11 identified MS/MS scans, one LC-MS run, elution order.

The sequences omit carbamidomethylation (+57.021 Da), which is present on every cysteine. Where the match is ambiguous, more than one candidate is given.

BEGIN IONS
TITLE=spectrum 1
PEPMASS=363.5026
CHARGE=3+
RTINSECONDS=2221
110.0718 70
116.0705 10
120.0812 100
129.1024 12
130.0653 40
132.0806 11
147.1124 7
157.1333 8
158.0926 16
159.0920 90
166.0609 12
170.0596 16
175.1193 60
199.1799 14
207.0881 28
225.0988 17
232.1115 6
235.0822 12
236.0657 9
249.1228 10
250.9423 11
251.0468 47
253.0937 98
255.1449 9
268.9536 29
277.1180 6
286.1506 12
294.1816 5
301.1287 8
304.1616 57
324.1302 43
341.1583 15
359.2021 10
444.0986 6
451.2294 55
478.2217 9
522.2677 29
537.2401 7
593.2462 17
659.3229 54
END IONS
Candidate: DHAQWFER
Certainty: 0.99
Labelled peaks: 175.1193 = y1; 304.1616 = y2; 451.2294 = y3; 253.0937 = b2; 324.1302 = b3; 158.0926 = y1-NH3; 286.1506 = y2-H2O; 235.0822 = b2-H2O; 225.0988 = a2; 249.1228 = internal FE-CO; 277.1180 = internal FE; 110.0718 = Imm-H; 120.0812 = Imm-F; 159.0920 = Imm-W

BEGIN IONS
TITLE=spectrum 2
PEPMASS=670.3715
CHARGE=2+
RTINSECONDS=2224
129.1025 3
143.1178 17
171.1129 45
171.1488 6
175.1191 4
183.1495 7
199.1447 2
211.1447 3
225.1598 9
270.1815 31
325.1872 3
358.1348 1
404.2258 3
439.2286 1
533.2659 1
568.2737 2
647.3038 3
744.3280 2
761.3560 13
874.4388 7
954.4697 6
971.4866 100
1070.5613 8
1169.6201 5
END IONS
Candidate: AVVVPLNNEQTR
Certainty: 0.99
Labelled peaks: 175.1191 = y1; 404.2258 = y3; 533.2659 = y4; 761.3560 = y6; 874.4388 = y7; 971.4866 = y8; 1070.5613 = y9; 1169.6201 = y10; 171.1129 = b2; 270.1815 = b3; 744.3280 = y6-NH3; 954.4697 = y8-NH3; 143.1178 = a2; 171.1488 = internal VV-CO; 183.1495 = internal PL-CO; 199.1447 = internal VV; 211.1447 = internal PL; 325.1872 = internal PLN; 358.1348 = internal NNE; 439.2286 = internal PLNN; 568.2737 = internal PLNNE

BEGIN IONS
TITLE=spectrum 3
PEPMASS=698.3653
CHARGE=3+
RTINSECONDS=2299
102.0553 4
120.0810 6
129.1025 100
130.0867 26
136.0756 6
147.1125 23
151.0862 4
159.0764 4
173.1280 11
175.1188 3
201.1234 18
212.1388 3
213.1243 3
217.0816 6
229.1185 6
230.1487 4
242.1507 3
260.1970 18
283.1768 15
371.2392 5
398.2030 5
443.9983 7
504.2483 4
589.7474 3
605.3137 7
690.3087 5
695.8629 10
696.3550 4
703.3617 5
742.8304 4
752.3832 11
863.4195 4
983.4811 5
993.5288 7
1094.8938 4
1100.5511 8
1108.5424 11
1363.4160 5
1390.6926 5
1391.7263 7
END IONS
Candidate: KTVESASPGKDIQFTDEIK
Certainty: 0.90
Labelled peaks: 147.1125 = y1; 260.1970 = y2; 605.3137 = y5; 752.3832 = y6; 993.5288 = y8; 1108.5424 = y9; 695.8629 = y12++; 230.1487 = b2; 703.3617 = b7; 1100.5511 = b11; 129.1025 = y1-H2O; 130.0867 = y1-NH3; 863.4195 = y7-NH3; 212.1388 = b2-H2O; 213.1243 = b2-NH3; 283.1768 = internal PGK; 398.2030 = internal PGKD; 504.2483 = internal DIQF; 102.0553 = Imm-E; 120.0810 = Imm-F

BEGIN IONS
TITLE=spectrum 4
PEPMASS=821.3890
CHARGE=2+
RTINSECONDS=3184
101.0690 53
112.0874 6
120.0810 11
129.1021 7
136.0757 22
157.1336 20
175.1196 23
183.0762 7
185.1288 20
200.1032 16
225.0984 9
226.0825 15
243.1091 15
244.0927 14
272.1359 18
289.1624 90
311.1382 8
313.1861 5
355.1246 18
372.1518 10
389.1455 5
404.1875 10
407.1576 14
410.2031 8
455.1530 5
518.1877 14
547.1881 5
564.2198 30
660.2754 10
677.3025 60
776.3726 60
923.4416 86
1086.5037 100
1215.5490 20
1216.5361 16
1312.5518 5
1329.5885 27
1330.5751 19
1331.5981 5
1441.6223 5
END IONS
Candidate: LAQNEYFVLCDNR
Certainty: 0.99
Labelled peaks: 175.1196 = y1; 289.1624 = y2; 404.1875 = y3; 564.2198 = y4; 677.3025 = y5; 776.3726 = y6; 923.4416 = y7; 1086.5037 = y8; 1215.5490 = y9; 1329.5885 = y10; 185.1288 = b2; 313.1861 = b3; 272.1359 = y2-NH3; 547.1881 = y4-NH3; 660.2754 = y5-NH3; 1312.5518 = y10-NH3; 410.2031 = b4-NH3; 157.1336 = a2; 200.1032 = internal AQ; 226.0825 = internal NE-H2O; 243.1091 = internal QN; 244.0927 = internal NE; 311.1382 = internal YF; 372.1518 = internal QNE; 389.1455 = internal NEY-H2O; 407.1576 = internal NEY; 112.0874 = Imm-R-NH3; 120.0810 = Imm-F; 136.0757 = Imm-Y

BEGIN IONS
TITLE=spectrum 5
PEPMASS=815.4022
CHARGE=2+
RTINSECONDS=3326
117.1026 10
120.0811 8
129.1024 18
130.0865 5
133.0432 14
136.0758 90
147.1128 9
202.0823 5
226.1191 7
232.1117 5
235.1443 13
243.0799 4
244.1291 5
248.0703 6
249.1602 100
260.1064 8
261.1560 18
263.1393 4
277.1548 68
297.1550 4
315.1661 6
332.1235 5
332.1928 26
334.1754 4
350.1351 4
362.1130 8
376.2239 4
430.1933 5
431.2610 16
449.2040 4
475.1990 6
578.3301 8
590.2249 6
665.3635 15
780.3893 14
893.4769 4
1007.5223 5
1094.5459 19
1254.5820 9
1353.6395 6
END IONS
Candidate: IYVCSNLDSFVANK
Certainty: 0.99
Labelled peaks: 147.1128 = y1; 261.1560 = y2; 332.1928 = y3; 431.2610 = y4; 578.3301 = y5; 665.3635 = y6; 780.3893 = y7; 893.4769 = y8; 1007.5223 = y9; 1094.5459 = y10; 1254.5820 = y11; 1353.6395 = y12; 277.1548 = b2; 376.2239 = b3; 129.1024 = y1-H2O; 130.0865 = y1-NH3; 244.1291 = y2-NH3; 315.1661 = y3-NH3; 249.1602 = a2; 202.0823 = internal SN; 232.1117 = internal VC-CO; 235.1443 = internal YV-CO; 248.0703 = internal CS; 260.1064 = internal VC; 263.1393 = internal YV; 332.1235 = internal DSF-H2O; 334.1754 = internal SFV; 350.1351 = internal DSF; 362.1130 = internal CSN; 430.1933 = internal SNLD; 449.2040 = internal DSFV; 475.1990 = internal CSNL; 120.0811 = Imm-F; 133.0432 = Imm-C(cam); 136.0758 = Imm-Y

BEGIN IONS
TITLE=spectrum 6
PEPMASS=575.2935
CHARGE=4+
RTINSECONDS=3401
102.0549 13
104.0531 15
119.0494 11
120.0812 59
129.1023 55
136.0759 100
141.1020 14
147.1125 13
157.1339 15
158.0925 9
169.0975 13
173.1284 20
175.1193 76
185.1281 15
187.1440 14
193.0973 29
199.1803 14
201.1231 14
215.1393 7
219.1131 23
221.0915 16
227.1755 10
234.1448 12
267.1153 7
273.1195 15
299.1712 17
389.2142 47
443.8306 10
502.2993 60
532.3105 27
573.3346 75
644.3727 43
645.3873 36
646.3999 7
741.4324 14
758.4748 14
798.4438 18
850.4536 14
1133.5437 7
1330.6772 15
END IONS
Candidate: MKKDDFISSIGYDGPAAIVDR
Certainty: 0.90
Labelled peaks: 175.1193 = y1; 389.2142 = y3; 502.2993 = y4; 573.3346 = y5; 644.3727 = y6; 741.4324 = y7; 798.4438 = y8; 1133.5437 = y11; 158.0925 = y1-NH3; 273.1195 = y2-NH3; 141.1020 = internal PA-CO; 157.1339 = internal AI-CO; 169.0975 = internal PA; 173.1284 = internal IS-CO; 185.1281 = internal AI; 193.0973 = internal GY-CO; 201.1231 = internal IS; 221.0915 = internal GY; 104.0531 = Imm-M; 120.0812 = Imm-F; 136.0759 = Imm-Y

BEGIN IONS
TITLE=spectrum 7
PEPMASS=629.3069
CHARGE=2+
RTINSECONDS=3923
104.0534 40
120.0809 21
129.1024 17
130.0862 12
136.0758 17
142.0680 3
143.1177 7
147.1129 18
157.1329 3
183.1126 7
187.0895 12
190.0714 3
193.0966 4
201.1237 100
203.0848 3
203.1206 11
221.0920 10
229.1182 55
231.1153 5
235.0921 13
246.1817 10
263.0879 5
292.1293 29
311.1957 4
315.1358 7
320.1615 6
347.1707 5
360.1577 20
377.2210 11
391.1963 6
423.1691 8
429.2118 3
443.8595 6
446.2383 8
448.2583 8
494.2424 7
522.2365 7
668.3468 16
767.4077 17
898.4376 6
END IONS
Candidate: DLMMVGYAMVK
Certainty: 0.99
Labelled peaks: 147.1129 = y1; 246.1817 = y2; 377.2210 = y3; 448.2583 = y4; 668.3468 = y6; 767.4077 = y7; 229.1182 = b2; 360.1577 = b3; 129.1024 = y1-H2O; 130.0862 = y1-NH3; 201.1237 = a2; 193.0966 = internal GY-CO; 203.0848 = internal AM; 203.1206 = internal MV-CO; 221.0920 = internal GY; 231.1153 = internal MV; 235.0921 = internal MM-CO; 263.0879 = internal MM; 292.1293 = internal GYA; 320.1615 = internal VGY; 391.1963 = internal VGYA; 423.1691 = internal GYAM; 104.0534 = Imm-M; 136.0758 = Imm-Y

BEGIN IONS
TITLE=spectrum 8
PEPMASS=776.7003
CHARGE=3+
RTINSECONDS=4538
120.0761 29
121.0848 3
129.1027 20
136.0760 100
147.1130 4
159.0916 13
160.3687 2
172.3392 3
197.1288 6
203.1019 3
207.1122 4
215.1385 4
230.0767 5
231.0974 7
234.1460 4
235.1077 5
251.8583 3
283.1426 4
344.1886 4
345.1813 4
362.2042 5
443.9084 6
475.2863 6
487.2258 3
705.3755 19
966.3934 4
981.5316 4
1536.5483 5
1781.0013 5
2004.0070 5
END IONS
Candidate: DGKWSYNDFYAYLTELQSK
Certainty: 0.90
Labelled peaks: 147.1130 = y1; 234.1460 = y2; 362.2042 = y3; 475.2863 = y4; 705.3755 = y6; 981.5316 = y8; 487.2258 = b4; 966.3934 = b8; 129.1027 = y1-H2O; 344.1886 = y3-H2O; 345.1813 = y3-NH3; 283.1426 = b3-H2O; 197.1288 = internal LT-H2O; 203.1019 = internal TE-CO; 207.1122 = internal YA-CO; 215.1385 = internal LT; 230.0767 = internal ND; 231.0974 = internal TE; 235.1077 = internal YA; 136.0760 = Imm-Y; 159.0916 = Imm-W

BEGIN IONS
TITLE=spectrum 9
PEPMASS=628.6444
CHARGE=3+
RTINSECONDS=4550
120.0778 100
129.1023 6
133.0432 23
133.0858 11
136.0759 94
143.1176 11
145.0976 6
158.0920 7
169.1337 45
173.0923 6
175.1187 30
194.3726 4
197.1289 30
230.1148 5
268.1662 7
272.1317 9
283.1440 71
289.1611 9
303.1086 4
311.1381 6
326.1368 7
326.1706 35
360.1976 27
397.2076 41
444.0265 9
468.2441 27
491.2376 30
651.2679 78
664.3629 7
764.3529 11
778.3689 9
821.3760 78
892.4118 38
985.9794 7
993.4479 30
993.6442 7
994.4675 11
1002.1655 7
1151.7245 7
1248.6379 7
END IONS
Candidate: FYPVEAAITAGLCMANR
Certainty: 0.98
Labelled peaks: 175.1187 = y1; 289.1611 = y2; 360.1976 = y3; 491.2376 = y4; 651.2679 = y5; 326.1368 = y5++; 764.3529 = y6; 821.3760 = y7; 892.4118 = y8; 993.4479 = y9; 311.1381 = b2; 778.3689 = b7; 158.0920 = y1-NH3; 272.1317 = y2-NH3; 283.1440 = a2; 145.0976 = internal TA-CO; 169.1337 = internal PV-CO; 173.0923 = internal TA; 197.1289 = internal PV; 230.1148 = internal TAG; 326.1706 = internal PVE; 397.2076 = internal PVEA; 468.2441 = internal PVEAA; 120.0778 = Imm-F; 133.0432 = Imm-C(cam); 136.0759 = Imm-Y

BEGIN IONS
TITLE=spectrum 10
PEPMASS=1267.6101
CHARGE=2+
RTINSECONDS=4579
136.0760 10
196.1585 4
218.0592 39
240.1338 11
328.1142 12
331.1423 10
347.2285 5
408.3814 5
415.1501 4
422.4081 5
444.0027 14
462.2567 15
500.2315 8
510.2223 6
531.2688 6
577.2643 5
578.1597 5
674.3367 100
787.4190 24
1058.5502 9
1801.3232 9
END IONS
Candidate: GCIYTFDTAGNYIGTLLPDDSLK
Certainty: 0.90
Labelled peaks: 347.2285 = y3; 462.2567 = y4; 674.3367 = y6; 787.4190 = y7; 218.0592 = b2; 331.1423 = b3; 328.1142 = internal PDD; 136.0760 = Imm-Y

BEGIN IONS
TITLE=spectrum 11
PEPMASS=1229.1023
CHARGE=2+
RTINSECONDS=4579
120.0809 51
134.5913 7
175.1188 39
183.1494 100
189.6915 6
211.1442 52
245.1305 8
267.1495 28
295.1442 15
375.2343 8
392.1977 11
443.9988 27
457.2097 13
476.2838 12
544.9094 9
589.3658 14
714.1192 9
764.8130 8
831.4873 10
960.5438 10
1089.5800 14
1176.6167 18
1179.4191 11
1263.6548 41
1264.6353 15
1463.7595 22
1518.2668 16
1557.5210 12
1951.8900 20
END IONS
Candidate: FFPIMDENSLSSEELELTTVR
Certainty: 0.99
Labelled peaks: 175.1188 = y1; 375.2343 = y3; 476.2838 = y4; 589.3658 = y5; 831.4873 = y7; 960.5438 = y8; 1089.5800 = y9; 1176.6167 = y10; 1263.6548 = y11; 1463.7595 = y13; 295.1442 = b2; 392.1977 = b3; 267.1495 = a2; 183.1494 = internal PI-CO; 211.1442 = internal PI; 245.1305 = internal FP; 457.2097 = internal PIMD; 120.0809 = Imm-F

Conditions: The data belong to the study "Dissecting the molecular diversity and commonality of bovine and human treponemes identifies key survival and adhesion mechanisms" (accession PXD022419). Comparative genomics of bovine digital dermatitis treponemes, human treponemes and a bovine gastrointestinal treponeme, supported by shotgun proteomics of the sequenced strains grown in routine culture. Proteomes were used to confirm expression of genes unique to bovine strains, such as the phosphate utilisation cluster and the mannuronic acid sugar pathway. Recorded for this sample: material: cell pellet. Digestion protease: trypsin. The data come from Q Exactive.